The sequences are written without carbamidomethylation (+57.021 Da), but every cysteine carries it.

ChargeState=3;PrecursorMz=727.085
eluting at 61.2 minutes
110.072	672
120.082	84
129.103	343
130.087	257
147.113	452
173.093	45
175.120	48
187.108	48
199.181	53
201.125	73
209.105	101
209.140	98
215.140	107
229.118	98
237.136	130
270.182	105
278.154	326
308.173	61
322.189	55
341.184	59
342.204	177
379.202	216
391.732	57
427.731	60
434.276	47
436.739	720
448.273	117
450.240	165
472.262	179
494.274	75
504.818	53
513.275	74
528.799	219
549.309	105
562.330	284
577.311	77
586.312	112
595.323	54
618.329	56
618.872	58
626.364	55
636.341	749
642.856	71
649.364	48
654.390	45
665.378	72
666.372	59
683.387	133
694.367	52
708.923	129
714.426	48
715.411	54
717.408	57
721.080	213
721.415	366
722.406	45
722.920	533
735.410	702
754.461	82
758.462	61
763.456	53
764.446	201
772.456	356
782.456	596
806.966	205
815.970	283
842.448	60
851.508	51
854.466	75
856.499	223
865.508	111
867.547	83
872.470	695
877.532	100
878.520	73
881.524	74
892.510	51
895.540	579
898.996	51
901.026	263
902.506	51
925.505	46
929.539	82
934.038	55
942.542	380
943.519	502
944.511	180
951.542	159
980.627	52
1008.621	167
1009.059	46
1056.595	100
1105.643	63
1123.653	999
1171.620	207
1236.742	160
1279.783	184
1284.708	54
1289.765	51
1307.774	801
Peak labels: y_1 at 147.113, y_2 at 278.154, y_3 at 379.202, y_4 at 450.240, y_5 at 549.309, y_6 at 636.341, y_7 at 735.410, y_8 at 872.470, y_8^2+ at 436.739, y_9^2+ at 472.262, y_10 at 1056.595, y_10^2+ at 528.799, y_11 at 1171.620, y_11^2+ at 586.312, y_12 at 1284.708, y_12^2+ at 642.856, b_4 at 513.275, b_5 at 626.364, b_6 at 683.387, b_7 at 782.456, b_7^2+ at 391.732, b_8 at 895.540, b_8^2+ at 448.273, b_9 at 1008.621, b_9^2+ at 504.818, b_10 at 1123.653, b_10^2+ at 562.330, b_11 at 1236.742, b_11^2+ at 618.872, b_12 at 1307.774, b_12^2+ at 654.390, b_13^2+ at 722.920, b_14^2+ at 772.456, b_15^2+ at 815.970, b_16^2+ at 865.508, b_17^2+ at 901.026, b_18^2+ at 951.542, y_1-H2O at 129.103, y_1-NH3 at 130.087, y_6-H2O at 618.329, y_8-H2O at 854.466, y_8-H2O^2+ at 427.731, y_11-H2O^2+ at 577.311, b_6-H2O at 665.378, b_7-H2O at 764.446, b_8-H2O at 877.532, b_8-NH3 at 878.520, b_10-H2O at 1105.643, b_12-H2O at 1289.765, b_14-H2O^2+ at 763.456, b_15-H2O^2+ at 806.966, b_16-H2O^2+ at 856.499, b_17-NH3^2+ at 892.510, b_18-H2O^2+ at 942.542, a_2 at 215.140, a_7 at 754.461, a_8 at 867.547, a_9 at 980.627, a_12 at 1279.783, precursor-H2O^3+ at 721.080, precursor-NH3^3+ at 721.415, internal AT at 173.093, internal VS at 187.108, internal ID-CO at 201.125, internal AH at 209.105, internal HV-CO at 209.140, internal ID at 229.118, internal HV at 237.136, internal LGV at 270.182, internal AHV at 308.173, internal LAH at 322.189, internal LID at 342.204, imm H at 110.072
Rank 1: ELNRLGVLIDLAHVSVATMK
Posterior probability: 0.99
Other candidates: none close
PTMs: none; Elemental formula: C96H167N27O28S; Monoisotopic mass: 2178.2195 Da; Bond coverage: 16 of 19; Protein: Dipeptidase 1 (DPEP1, P16444); Protein positions: 202-221; Organism: Homo sapiens; Measured neutral mass: 2178.233 Da; Order taken from the database: E1-R4

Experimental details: Sample species: Homo sapiens. The digestion used trypsin. The experiment used HCD for fragmentation.